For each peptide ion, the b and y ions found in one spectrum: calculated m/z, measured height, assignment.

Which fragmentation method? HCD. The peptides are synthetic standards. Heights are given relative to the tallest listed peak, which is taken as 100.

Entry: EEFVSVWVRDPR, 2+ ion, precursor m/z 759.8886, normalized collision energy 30
175.119	5	y1+
259.092	2	b2+
272.172	100	y2+
406.161	1	b3+
624.306	1	b10++
630.846	1	y10++
1247.605	74	b10+

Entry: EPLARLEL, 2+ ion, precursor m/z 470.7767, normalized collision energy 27
132.102	76	y1+
227.103	2	b2+
261.145	8	y2+
340.708	2	b6++
357.729	18	y6++
374.229	4	y3+
405.229	1	b7++
406.255	28	y7++
411.224	1	b4+
530.330	54	y4+
567.325	1	b5+
601.367	100	y5+
680.409	1	b6+
714.451	79	y6+
809.452	2	b7+
811.504	2	y7+

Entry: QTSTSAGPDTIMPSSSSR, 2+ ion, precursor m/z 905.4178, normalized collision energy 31
175.119	4	y1+
230.114	17	b2+
262.151	1	y2+
317.146	4	b3+
349.183	5	y3+
436.215	5	y4+
523.247	5	y5+
576.262	2	b6+
589.280	1	y11++
620.300	100	y6+
751.340	51	y7+
864.424	17	y8+
965.472	31	y9+
1080.499	5	y10+
1177.552	53	y11+
1190.536	1	b12+
1234.573	91	y12+
1305.610	29	y13+
1374.621	2	b14+
1392.642	22	y14+
1493.690	7	y15+
1580.722	10	y16+

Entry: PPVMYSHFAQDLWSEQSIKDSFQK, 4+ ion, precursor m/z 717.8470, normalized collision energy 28
147.113	30	y1+
275.171	5	y2+
294.181	7	b3+
406.692	50	b7++
476.759	11	y8++
480.226	46	b8++
509.272	11	y4+
515.744	33	b9++
540.788	13	y9++
579.774	20	b10++
605.309	10	y10++
624.299	16	y5+
637.287	57	b11++
648.825	16	y11++
675.317	8	b6+
686.337	15	y17+++
693.829	100	b12++
741.865	36	y12++
752.394	24	y6+
786.869	17	b13++
787.372	23	b20+++
798.407	21	y13++
812.376	26	b7+
815.389	15	y20+++
855.920	30	y14++
892.092	13	y22+++
919.950	36	y15++
924.443	48	y23+++
952.510	18	y8+
955.468	47	y16++
1002.451	10	b17++
1029.002	16	y17++
1296.643	8	y11+

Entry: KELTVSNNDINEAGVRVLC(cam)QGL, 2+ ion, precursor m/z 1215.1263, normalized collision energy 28
258.145	16	b2+
317.182	12	y3+
371.229	50	b3+
472.277	31	b4+
477.213	36	y4+
571.345	100	b5+
590.297	10	y5+
658.377	27	b6+
689.365	11	y6+
772.420	19	b7+
845.466	58	y7+
870.947	11	b16++
886.463	19	b8+
920.482	10	b17++
929.957	7	y17++
944.535	12	y8+
977.024	40	b18++
1030.016	6	y19++
1057.039	26	b19++
1072.593	59	y10+
1086.557	14	y20++
1114.574	27	b10+
1121.068	57	b20++
1149.579	36	b21++
1151.079	9	y21++
1201.636	28	y11+
1228.617	11	b11+
1315.679	47	y12+
1357.659	6	b12+
1428.763	36	y13+
1543.790	7	y14+

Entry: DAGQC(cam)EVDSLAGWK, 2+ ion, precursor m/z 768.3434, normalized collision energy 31
147.113	20	y1+
187.071	62	b2+
244.093	17	b3+
333.192	17	y2+
372.151	22	b4+
390.214	57	y3+
461.251	50	y4+
532.182	10	b5+
574.335	15	y5+
582.771	10	y10++
661.225	5	b6+
661.367	43	y6+
675.311	1	y12++
760.293	3	b7+
776.394	87	y7+
875.462	73	y8+
1004.505	65	y9+
1164.535	100	y10+
1292.594	2	y11+
1349.615	9	y12+

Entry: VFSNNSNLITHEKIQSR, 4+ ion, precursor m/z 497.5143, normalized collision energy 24
247.144	20	b2+
252.150	1	y4++
316.198	1	y5++
333.517	2	y8+++
334.176	2	b3+
371.212	1	y9+++
390.210	2	y3+
408.907	2	y10+++
446.921	2	y11+++
448.219	1	b4+
449.249	5	y7++
475.932	3	y12+++
499.773	22	y8++
503.294	2	y4+
513.946	4	y13+++
551.960	10	y14+++
556.315	24	y9++
562.262	3	b5+
575.969	13	b15+++
580.971	100	y15+++
612.857	15	y10++
629.994	40	y16+++
631.389	1	y5+
649.294	1	b6+
669.878	18	y11++
713.394	13	y12++
760.431	1	y6+
763.337	3	b7+
770.416	22	y13++
827.437	3	y14++
870.953	3	y15++
876.421	3	b8+
897.490	1	y7+

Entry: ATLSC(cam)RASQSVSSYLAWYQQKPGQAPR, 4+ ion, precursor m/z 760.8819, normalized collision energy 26
173.092	22	b2+
175.119	7	y1+
272.172	15	y2+
343.209	6	y3+
373.208	3	b4+
377.222	2	y7++
424.208	2	b8++
488.237	9	b9++
505.281	5	y9++
528.289	4	y5+
531.753	22	b10++
581.288	9	b11++
586.812	22	y10++
624.804	6	b12++
625.342	49	y6+
660.343	3	y17+++
668.320	4	b13++
679.852	47	y11++
689.340	4	b6+
689.353	4	y18+++
715.370	67	y12++
753.437	10	y7+
761.050	58	y20+++
771.912	52	y13++
806.062	4	b21+++
806.393	5	b15++
847.409	6	b8+
853.444	29	y14++
881.495	7	y8+
890.107	5	y23+++
896.960	35	y15++
919.117	40	y24+++
940.476	100	y16++
956.812	29	y25+++
975.468	8	b9+
990.010	11	y17++
990.494	14	y26+++
1009.554	8	y9+
1033.526	14	y18++
1062.500	10	b10+
1161.568	7	b11+
1172.617	7	y10+
1248.600	3	b12+

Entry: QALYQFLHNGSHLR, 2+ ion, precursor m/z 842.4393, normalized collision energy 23
175.119	20	y1+
288.203	14	y2+
313.187	21	b3+
476.250	15	b4+
569.315	30	y5+
604.309	13	b5+
604.818	11	y10++
683.358	48	y6+
686.349	52	y11++
742.891	49	y12++
751.377	14	b6+
778.410	21	y13++
820.417	100	y7+
864.461	14	b7+
933.501	34	y8+
1001.520	32	b8+
1080.570	49	y9+
1115.563	15	b9+
1208.628	31	y10+
1371.692	33	y11+
1509.760	18	b13+

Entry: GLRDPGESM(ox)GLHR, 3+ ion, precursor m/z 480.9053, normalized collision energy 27
156.593	4	y2++
171.113	6	b2+
175.119	27	y1+
213.135	2	y3++
221.624	2	b4++
241.645	12	y4++
270.150	2	b5++
298.661	10	b6++
312.178	29	y2+
315.163	20	y5++
358.679	56	y6++
363.182	22	b7++
406.698	15	b8++
423.200	5	y7++
425.262	11	y3+
442.241	71	b4+
482.283	100	y4+
500.237	63	y9++
508.727	11	b10++
539.294	1	b5+
596.315	30	b6+
629.319	27	y5+
633.798	10	b12++
635.802	10	y11++
716.351	31	y6+
725.358	71	b7+
812.390	19	b8+
845.393	4	y7+
1016.447	3	b10+
1129.531	4	b11+

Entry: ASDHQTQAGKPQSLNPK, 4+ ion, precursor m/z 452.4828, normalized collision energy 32
147.113	6	y1+
159.076	12	b2+
244.166	42	y2+
270.114	1	b5++
320.638	5	b6++
343.695	1	y6++
347.201	1	y10+++
358.208	11	y3+
384.667	2	b7++
392.222	60	y7++
411.162	6	b4+
456.269	7	y8++
471.293	4	y4+
484.780	13	y9++
511.943	16	y14+++
520.298	39	y10++
539.221	9	b5+
550.285	8	y15+++
558.325	19	y5+
579.296	26	y16+++
584.328	6	y11++
634.852	10	y12++
640.269	9	b6+
668.816	1	b13++
686.383	10	y6+
698.881	7	y13++
767.410	3	y14++
768.327	5	b7+
783.436	100	y7+
911.531	2	y8+
968.552	4	y9+
1039.589	2	y10+
1167.648	1	y11+

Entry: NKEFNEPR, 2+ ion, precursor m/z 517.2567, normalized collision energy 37
175.119	16	y1+
243.145	13	b2+
272.172	100	y2+
372.188	11	b3+
401.214	5	y3+
460.235	10	y7++
515.257	16	y4+
519.256	1	b4+
662.326	85	y5+
791.368	99	y6+
919.463	1	y7+